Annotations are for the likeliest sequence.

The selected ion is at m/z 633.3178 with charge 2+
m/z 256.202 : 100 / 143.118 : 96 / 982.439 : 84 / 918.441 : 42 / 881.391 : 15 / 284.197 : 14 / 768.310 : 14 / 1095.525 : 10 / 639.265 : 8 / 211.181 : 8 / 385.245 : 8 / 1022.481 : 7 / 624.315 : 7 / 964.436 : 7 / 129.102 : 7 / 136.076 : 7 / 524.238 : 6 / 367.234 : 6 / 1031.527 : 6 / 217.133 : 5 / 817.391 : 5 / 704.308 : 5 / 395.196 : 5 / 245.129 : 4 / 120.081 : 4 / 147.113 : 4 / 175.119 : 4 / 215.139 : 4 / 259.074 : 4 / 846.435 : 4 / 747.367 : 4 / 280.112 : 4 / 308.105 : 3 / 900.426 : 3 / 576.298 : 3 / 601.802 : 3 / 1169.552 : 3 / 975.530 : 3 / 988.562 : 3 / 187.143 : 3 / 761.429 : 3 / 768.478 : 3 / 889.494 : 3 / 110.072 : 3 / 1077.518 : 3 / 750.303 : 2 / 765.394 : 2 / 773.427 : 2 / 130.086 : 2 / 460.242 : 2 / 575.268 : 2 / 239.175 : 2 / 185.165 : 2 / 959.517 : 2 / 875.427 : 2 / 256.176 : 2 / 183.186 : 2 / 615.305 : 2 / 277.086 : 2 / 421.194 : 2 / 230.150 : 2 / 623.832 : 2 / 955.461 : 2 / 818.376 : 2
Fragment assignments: y1 (147.11), y3 (395.20), y4 (524.24), y5 (639.27), y6 (768.31), y7 (881.39), y8 (982.44), y9 (1095.53), b2 (284.20), b3 (385.25), y1-H2O (129.10), y1-NH3 (130.09), y2-H2O (230.15), y4-CH4SO (460.24), y5-CH4SO (575.27), y6-CH4SO (704.31), y6-H2O (750.30), y7-CH4SO (817.39), y8-CH4SO (918.44), y8-H2O (964.44), y9-CH4SO (1031.53), y9-H2O (1077.52), b3-H2O (367.23), a1 (143.12), a2 (256.20), p-H2O++ (624.32), int. IT-CO (187.14), int. IT (215.14), int. EM(+15.99)-H2O (259.07), int. EM(+15.99) (277.09)
Likeliest peptide: (+57.02)-LITLEDEM(+15.99)TK
Posterior probability: 0.80
Neutral mass: 1264.621 Da

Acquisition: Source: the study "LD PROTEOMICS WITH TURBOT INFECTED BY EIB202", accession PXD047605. Sample organism: Scophthalmus maximus. Turbot were injected intraperitoneally with PBS, live Edwardsiella piscicida EIB202, or inactivated EIB202 to test how immune stimulation changes the liver lipid droplet proteome. Liver lipid droplets were isolated 48 hours after injection and analysed by label-free quantitative proteomics. Recorded for this sample: material: liver lipid droplets; time: 48 hours post-injection; treatment: PBS injection (control). Digestion was done with trypsin. How were the spectra acquired? On Q Exactive HF, using HCD.